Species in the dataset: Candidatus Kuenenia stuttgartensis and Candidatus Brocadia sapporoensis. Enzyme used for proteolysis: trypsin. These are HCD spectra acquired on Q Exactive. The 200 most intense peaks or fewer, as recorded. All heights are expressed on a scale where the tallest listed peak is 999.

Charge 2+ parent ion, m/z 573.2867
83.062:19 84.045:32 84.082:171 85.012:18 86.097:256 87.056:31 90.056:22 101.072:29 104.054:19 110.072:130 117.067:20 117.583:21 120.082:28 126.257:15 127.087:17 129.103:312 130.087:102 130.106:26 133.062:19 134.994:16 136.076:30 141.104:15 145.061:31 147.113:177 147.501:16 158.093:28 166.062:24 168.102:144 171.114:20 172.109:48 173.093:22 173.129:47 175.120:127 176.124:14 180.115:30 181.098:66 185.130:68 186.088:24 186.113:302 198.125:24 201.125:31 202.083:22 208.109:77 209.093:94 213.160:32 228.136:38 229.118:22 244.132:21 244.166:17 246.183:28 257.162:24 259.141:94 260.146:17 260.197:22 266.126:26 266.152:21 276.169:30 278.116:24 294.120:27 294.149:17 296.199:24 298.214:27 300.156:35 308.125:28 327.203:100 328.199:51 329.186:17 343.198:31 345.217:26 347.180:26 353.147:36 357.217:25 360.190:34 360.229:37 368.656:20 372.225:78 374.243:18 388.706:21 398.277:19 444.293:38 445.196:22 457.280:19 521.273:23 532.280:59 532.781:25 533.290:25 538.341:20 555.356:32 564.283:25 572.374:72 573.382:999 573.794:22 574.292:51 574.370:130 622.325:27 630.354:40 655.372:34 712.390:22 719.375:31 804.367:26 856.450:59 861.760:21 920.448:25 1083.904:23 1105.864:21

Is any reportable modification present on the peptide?
Yes, report oxidation on M8.

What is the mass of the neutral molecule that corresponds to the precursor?
The m/z less the proton mass (1.00728), all multiplied by 2, is 1144.559 Da.

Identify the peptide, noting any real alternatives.
QPSGGPTM(ox)NIK 0.99

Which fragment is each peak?
147.113 -> y1, 260.197 -> y2, 374.243 -> y3, 521.273 -> y4, 622.325 -> y5, 719.375 -> y6, 360.190 -> y6^2+, 388.706 -> y7^2+, 920.448 -> y9, 129.103 -> y1-H2O, 130.087 -> y1-NH3, 357.217 -> y3-NH3, 457.280 -> y4-CH4SO, 856.450 -> y9-CH4SO, 208.109 -> b2-H2O, 209.093 -> b2-NH3, 353.147 -> b4-NH3, 101.072 -> a1, 198.125 -> a2, 564.283 -> precursor-H2O^2+, 202.083 -> internal-SGG, 84.045 -> Q-NH3 immonium, 84.082 -> K-NH3 immonium, 86.097 -> L/I immonium, 87.056 -> N immonium, 104.054 -> M immonium, 130.106 -> y1-H2O isotope

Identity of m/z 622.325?
The signal at m/z 622.325 corresponds to y5, namely the last 5 residues (TMNIK), charge 1+.

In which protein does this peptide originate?
Formate--tetrahydrofolate ligase (fhs, A0A1V6M385, Candidatus Brocadia), residues 104 to 114; it is shared, with other genes numbering 1.

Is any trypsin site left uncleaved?
No site was missed.